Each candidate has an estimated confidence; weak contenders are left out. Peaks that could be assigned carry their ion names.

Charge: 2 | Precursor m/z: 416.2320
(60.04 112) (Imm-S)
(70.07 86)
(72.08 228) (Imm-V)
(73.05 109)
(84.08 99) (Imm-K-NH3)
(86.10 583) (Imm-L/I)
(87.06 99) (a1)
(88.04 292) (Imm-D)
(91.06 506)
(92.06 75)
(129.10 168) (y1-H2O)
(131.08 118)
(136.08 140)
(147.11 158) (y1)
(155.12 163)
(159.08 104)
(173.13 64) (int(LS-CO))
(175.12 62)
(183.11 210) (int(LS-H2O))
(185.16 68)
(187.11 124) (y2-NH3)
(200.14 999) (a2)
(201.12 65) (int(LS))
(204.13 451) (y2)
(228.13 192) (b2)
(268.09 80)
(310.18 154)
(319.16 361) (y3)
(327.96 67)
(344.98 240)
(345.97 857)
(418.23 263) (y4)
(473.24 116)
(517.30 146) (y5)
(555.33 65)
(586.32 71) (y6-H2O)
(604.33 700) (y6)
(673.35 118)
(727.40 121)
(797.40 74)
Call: NLSVVDGK, very strong, 99%
Mods: none; Molecular formula: C35H62N10O13; Calculated mass: 830.4498 Da; Precursor error: -0.4 ppm; Protein's organism: Nitrososphaera viennensis; Measured neutral mass: 830.449 Da; Peptide ends: one end was not made by the enzyme; Residues whose order the peaks leave open: N1-L2

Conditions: Sample organism: Nitrososphaera viennensis EN76. Sample details: strain: EN76; material: membrane fraction; medium: freshwater medium with ammonium chloride and pyruvate; setting: continuous bioreactor culture; extract: n-dodecyl-beta-D-maltoside solubilised membrane proteins, gel bands. The protease here was trypsin. Tandem mass spectra were obtained on Q Exactive HF. The software merged each recognised isotope cluster into one peak at charge 1.